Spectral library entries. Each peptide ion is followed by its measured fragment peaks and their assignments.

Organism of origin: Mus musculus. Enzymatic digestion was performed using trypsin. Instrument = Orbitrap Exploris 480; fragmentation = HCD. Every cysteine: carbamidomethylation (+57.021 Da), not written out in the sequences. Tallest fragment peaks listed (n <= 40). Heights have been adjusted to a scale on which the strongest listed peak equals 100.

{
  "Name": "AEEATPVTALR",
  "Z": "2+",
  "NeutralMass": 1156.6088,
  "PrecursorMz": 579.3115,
  "m_z": [110.071,129.102,147.113,155.082,173.092,173.128,175.118,189.087,195.089,201.087,201.123,217.082,244.166,246.124,274.119,284.126,302.135,328.708,330.130,343.212,401.167,457.195,460.288,484.204,502.216,529.298,559.357,570.305,630.803,631.307,656.410,741.443,757.458,828.495,929.495,939.527,955.463,956.464,957.539,962.544],
  "y": [8,25,9,7,33,18,7,7,7,47,7,6,5,4,4,5,5,9,17,4,5,4,8,5,5,5,4,6,5,6,100,4,31,27,7,6,7,12,31,5],
  "annotation": ["","","","","a2","int VT-CO","y1","","","b2","int VT","","","","","","a3","y6²⁺","b3","","b4","","y4","b5-H2O","b5","","y5","precursor-H2O²⁺","","","y6","","y7","y8","","y9-H2O","","","y9",""]
}
Posterior probability: 99%

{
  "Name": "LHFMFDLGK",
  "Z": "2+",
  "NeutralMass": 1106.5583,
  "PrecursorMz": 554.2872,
  "m_z": [110.071,120.081,129.102,130.086,133.043,136.076,143.118,147.113,150.059,157.134,159.092,166.061,178.135,186.124,187.144,201.124,204.134,217.136,219.150,223.156,234.124,245.131,251.151,279.117,285.133,317.219,394.149,398.219,432.246,497.744,541.212,545.283,549.306,579.312,595.290,636.248,710.359,791.359,857.421,861.487],
  "y": [43,55,38,19,9,27,22,34,11,10,19,47,9,13,14,14,35,15,18,28,35,9,98,13,11,43,9,21,10,73,10,11,17,19,14,10,28,20,100,11],
  "annotation": ["immonium H","immonium F","y1-H2O","y1-NH3","","","","y1","","","","","","y2-H2O","","","y2","","","a2","","","b2","int FM","int HF","y3","","b3","y4","y8²⁺","int FMFD","precursor-H2O²⁺","","y5","","","y6","b6","y7",""]
}
Posterior probability: 99%

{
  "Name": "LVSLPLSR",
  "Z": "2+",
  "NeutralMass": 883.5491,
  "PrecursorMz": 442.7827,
  "m_z": [110.072,120.081,129.102,136.076,147.113,156.077,159.092,173.129,175.119,183.149,185.165,185.186,187.145,197.128,199.180,201.124,213.160,213.184,215.141,227.113,236.648,272.173,282.182,298.174,299.139,300.193,367.269,395.265,455.261,472.288,487.295,561.316,562.317,585.373,641.332,654.393,658.388,672.404,709.387,771.475],
  "y": [2,6,3,6,3,2,2,3,6,2,57,2,1,1,3,2,20,2,2,1,5,2,9,2,2,7,2,2,6,35,2,2,2,6,1,2,2,100,2,10],
  "annotation": ["","","","","","","","int SL-CO","y1","","a2","","","","","int SL","b2","","","","y4²⁺","","b3-H2O","int SLP","","b3","","b4-H2O","y4-NH3","y4","","","","y5","","y6-H2O","","y6","","y7"]
}
Posterior probability: 99%

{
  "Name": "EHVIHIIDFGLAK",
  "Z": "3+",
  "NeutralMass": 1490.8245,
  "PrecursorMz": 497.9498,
  "m_z": [110.071,120.081,129.102,130.086,143.118,147.113,157.096,173.128,185.164,201.124,218.150,233.165,249.098,261.160,267.108,285.662,299.659,308.663,330.181,366.176,422.180,454.246,454.931,470.255,479.260,491.946,507.294,535.255,598.308,613.370,616.320,648.350,650.352,663.366,735.381,763.436,810.438,826.503,848.465,876.520],
  "y": [9,50,11,7,4,12,5,4,4,5,7,47,8,15,6,6,6,6,6,4,6,7,5,5,7,14,7,19,9,4,9,11,13,7,100,16,7,5,8,5],
  "annotation": ["immonium H","immonium F","y1-H2O","y1-NH3","","y1","","","","y2-NH3","y2","","b2-H2O","","b2","","b5-H2O²⁺","b5²⁺","","b3","","","y12³⁺","b8-H2O²⁺","b4","precursor-H2O³⁺","y9²⁺","","b5-H2O","y11²⁺","b5","","y6","","","y7","","","","y8"]
}
Posterior probability: 99%

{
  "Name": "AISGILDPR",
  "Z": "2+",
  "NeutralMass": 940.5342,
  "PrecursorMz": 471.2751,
  "m_z": [110.071,120.081,127.050,129.102,136.076,145.061,147.113,157.134,173.056,175.119,183.149,185.128,187.108,201.124,211.144,215.102,215.140,226.155,229.119,243.134,244.107,244.166,255.146,258.145,272.172,284.173,329.182,357.251,358.157,365.163,372.176,444.284,500.283,557.370,656.408,670.387,672.395,712.362,757.421,771.459],
  "y": [10,7,7,13,13,7,8,64,9,11,7,23,7,21,6,7,6,5,8,11,8,37,5,6,100,4,4,4,7,4,5,10,6,13,5,12,51,9,58,13],
  "annotation": ["","","int SG-H2O","","","int SG","","a2","","y1","","b2","","int IS","","","","","int LD","","","a3","y2-NH3","int ISG","y2","","b4","","","","","","y4","","","","","","y7",""]
}
Posterior probability: 99%

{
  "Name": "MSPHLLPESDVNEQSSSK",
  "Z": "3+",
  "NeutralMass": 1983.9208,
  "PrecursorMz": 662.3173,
  "m_z": [110.071,129.102,147.113,187.108,191.085,199.109,219.081,227.104,234.146,235.120,321.177,388.713,408.210,411.151,429.161,461.288,536.268,538.277,554.263,566.277,644.792,645.281,647.306,651.360,653.791,665.313,679.360,762.327,779.353,790.310,861.403,878.427,889.433,905.467,976.444,993.448,1080.484,1107.514,1224.523,1306.570],
  "y": [8,11,8,9,8,8,7,16,8,14,10,8,20,7,21,10,19,7,13,31,8,12,9,11,19,27,74,13,100,13,6,19,7,11,7,15,26,35,7,7],
  "annotation": ["immonium H","y1-H2O","y1","","a2","int PE-CO","b2","int PE","y2","int PH","y3","b7²⁺","y4","","int PESD","int PHLL","y5","","b10²⁺","b5","y12-H2O²⁺","y12-NH3²⁺","y6-H2O","","y12²⁺","y6","b6","y7-NH3","y7","","y8-NH3","y8","","b8","","y9","y10","b10","","y12"]
}
Posterior probability: 99%